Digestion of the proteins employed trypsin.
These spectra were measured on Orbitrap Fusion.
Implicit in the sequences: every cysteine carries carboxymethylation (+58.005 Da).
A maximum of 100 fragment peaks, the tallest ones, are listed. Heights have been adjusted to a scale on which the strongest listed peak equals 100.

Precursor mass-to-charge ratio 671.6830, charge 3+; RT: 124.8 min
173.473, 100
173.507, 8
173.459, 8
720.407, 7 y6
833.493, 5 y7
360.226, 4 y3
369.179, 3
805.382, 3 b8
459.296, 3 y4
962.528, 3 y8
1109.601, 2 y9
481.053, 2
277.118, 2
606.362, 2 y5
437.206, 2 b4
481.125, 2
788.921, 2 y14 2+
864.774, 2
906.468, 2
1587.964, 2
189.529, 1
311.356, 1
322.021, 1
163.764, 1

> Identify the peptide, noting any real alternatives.
TSFTPVGDVFELNFVNVK (prob. 99%)

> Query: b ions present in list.
b4 and b8.

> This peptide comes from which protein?
Dolichyl-diphosphooligosaccharide--protein glycosyltransferase subunit 2 (RPN2, Q9GL01), residues 324 to 341; it is shared, with other genes numbering 3.

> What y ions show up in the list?
y3, y4, y5, y6, y7, y8, y9 and y14.